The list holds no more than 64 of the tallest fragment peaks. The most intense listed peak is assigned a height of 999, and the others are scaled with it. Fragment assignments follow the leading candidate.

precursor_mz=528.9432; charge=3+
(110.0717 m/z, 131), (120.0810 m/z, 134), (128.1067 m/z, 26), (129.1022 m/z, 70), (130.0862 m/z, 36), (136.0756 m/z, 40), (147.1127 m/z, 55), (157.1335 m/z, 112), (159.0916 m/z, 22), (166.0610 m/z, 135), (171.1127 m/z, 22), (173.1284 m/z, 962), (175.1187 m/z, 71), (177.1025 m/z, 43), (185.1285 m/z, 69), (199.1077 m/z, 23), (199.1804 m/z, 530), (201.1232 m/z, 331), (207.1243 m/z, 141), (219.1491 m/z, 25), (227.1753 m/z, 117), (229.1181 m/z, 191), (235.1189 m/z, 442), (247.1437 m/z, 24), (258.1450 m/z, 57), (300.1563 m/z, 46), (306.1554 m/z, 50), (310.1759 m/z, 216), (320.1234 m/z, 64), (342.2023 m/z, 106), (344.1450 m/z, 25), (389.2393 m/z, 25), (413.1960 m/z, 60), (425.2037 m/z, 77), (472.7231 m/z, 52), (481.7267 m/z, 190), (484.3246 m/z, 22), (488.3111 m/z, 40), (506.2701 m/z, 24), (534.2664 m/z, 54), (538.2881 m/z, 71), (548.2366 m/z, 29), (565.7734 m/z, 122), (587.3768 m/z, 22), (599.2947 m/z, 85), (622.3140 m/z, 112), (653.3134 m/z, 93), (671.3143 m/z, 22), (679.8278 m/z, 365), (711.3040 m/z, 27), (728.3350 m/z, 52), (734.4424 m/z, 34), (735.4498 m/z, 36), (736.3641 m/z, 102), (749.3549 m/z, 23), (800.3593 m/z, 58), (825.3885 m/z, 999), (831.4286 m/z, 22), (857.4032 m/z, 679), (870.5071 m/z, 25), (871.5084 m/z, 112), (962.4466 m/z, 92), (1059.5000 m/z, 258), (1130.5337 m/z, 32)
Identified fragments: 175.12 (y1 +R), 599.29 (y5), 728.34 (y6 +E), 825.39 (y7 +P), 413.20 (y7 2+), 962.45 (y8 +H), 481.73 (y8 2+), 1059.50 (y9 +P), 1130.53 (y10 +A), 565.77 (y10 2+), 622.31 (y11 2+ +L), 679.83 (y12 2+ +D), 736.36 (y13 2+ +L), 227.18 (b2 +LL), 342.20 (b3 +D), 711.30 (y6-NH3), 472.72 (y8-H2O 2+), 671.31 (y12-NH3 2+), 199.18 (a2), 157.13 (int(LA-CO)), 185.13 (int(LA)), 201.12 (int(LD-CO)), 207.12 (int(PH-CO)), 229.12 (int(LD)), 235.12 (int(PH)), 300.16 (int(DLA)), 306.16 (int(APH)), 110.07 (Imm-H), 120.08 (Imm-F), 136.08 (Imm-Y)
Potential peptides: {"LLDLAPHPEGGFYR": 0.99}
Chemical formula: C74H109N19O20; Monoisotopic mass: 1583.8096 Da; Mass error: -1.2 ppm; Protein: Cupin domain-containing protein (F7D13_12335, A0ABX6EJ94); Position in protein: 13-26; Precursor neutral mass: 1583.808 Da; Order not fixed by the main ion series: G10-Y13

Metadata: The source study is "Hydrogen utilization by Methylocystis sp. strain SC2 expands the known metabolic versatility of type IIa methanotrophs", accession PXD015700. The sample originates from Methylocystis hydrogenophila. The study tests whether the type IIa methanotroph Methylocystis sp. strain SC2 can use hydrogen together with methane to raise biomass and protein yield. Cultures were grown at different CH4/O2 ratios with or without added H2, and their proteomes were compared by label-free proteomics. Sample details: strain: SC2; material: cells. Peptides were produced with trypsin as the protease. Acquisition instrument: Q Exactive.